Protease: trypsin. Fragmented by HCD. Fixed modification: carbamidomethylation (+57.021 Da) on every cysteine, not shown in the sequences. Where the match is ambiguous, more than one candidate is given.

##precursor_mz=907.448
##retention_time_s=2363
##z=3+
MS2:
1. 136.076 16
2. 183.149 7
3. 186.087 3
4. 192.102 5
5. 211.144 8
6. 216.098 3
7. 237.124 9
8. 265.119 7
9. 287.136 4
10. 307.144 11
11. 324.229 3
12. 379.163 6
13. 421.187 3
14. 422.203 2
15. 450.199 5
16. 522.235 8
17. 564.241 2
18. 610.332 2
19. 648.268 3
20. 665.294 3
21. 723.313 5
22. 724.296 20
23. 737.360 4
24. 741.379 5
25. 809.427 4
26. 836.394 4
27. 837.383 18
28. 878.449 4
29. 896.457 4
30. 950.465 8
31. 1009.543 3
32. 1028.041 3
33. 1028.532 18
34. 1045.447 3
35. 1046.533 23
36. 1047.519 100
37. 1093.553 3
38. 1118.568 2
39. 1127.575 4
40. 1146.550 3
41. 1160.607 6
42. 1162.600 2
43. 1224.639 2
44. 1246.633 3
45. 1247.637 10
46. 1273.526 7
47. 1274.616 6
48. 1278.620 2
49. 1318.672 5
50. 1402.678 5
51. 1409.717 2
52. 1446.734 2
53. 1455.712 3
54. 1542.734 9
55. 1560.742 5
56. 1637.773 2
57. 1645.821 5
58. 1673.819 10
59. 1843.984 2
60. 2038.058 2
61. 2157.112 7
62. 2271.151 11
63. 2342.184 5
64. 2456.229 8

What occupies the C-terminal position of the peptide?
Residue: lysine (K).

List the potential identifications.
1. YTNANTPDRLQQASLPLLSN(deam)TNCK [95%]

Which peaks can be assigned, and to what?
imm. Y = 136.076; internal LP-CO = 183.149; internal NA = 186.087; internal LP = 211.144; internal TN = 216.098; a2 = 237.124; b2 = 265.119; internal TNA = 287.136; y2 = 307.144; internal LPL = 324.229; b3 = 379.163; y3 = 421.187; a4 = 422.203; b4 = 450.199; y4 = 522.235; b5 = 564.241; internal PDRLQ = 610.332; b6-NH3 = 648.268; b6 = 665.294; y6 = 724.296; b13++ = 737.360; y7 = 837.383; y8 = 950.465; y18++ = 1028.532; y9 = 1047.519; a10 = 1118.568; y20-NH3++ = 1127.575; b10 = 1146.550; y10 = 1160.607; y21-H2O++ = 1162.600; y11 = 1247.637; b11 = 1274.616; b23-H2O++ = 1278.620; y12 = 1318.672; b12 = 1402.678; y13 = 1446.734; b13-H2O = 1455.712; b14-H2O = 1542.734; b14 = 1560.742; b15 = 1673.819; y16 = 1843.984; y18-H2O = 2038.058; y19 = 2157.112; y20 = 2271.151; y21 = 2342.184; y22 = 2456.229

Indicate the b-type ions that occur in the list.
b2, b3, b4, b5, b6, b10, b11, b12, b13, b14 and b15.